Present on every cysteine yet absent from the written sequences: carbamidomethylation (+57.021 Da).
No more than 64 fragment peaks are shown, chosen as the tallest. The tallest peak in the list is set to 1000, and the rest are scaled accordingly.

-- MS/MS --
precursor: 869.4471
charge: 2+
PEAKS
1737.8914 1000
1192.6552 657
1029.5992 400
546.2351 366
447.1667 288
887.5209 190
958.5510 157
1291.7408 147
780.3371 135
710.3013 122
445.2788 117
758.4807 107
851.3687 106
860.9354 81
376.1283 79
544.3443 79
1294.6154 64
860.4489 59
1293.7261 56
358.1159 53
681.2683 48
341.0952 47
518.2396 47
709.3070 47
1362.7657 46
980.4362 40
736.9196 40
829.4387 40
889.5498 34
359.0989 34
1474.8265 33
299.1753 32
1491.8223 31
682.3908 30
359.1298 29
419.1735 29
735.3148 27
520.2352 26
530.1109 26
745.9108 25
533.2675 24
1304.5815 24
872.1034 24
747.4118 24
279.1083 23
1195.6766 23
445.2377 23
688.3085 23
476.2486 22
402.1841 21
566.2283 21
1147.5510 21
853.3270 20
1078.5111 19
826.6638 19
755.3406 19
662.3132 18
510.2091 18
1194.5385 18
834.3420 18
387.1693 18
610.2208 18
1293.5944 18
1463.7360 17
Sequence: CSQAVYAAEK(+86.04)VIGAGK (highly likely)
Mods: hydroxyisobutyrylation on K10 | Chemical formula: C75H124N20O25S | Error: +1.7 ppm | Intensity explained: 80% | From protein: Cysteine and glycine-rich protein 1 (Csrp1, P97315) | Observed mass: 1736.880 Da
Fragment annotation: 358.1159 (b3-18) | 359.0989 (b3-17) | 376.1283 (b3) | 419.1735 (a4) | 445.2788 (y5) | 447.1667 (b4) | 518.2396 (a5) | 544.3443 (y6) | 546.2351 (b5) | 709.3070 (b6) | 736.9196 (y14-18^2) | 745.9108 (y14^2) | 758.4807 (y7) | 780.3371 (b7) | 834.3420 (b8-17) | 851.3687 (b8) | 860.4489 (precursor-18^2) | 860.9354 (precursor-17^2) | 887.5209 (y8) | 958.5510 (y9) | 1029.5992 (y10) | 1192.6552 (y11) | 1194.5385 (b10) | 1291.7408 (y12) | 1293.5944 (b11) | 1362.7657 (y13) | 1463.7360 (b13) | 1737.8914 (precursor)

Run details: The sample was taken from Mus musculus. The sample: material: kidney. Enzyme: trypsin. Data acquired on timsTOF Pro. Note that fragments of known charge are reported as if singly charged.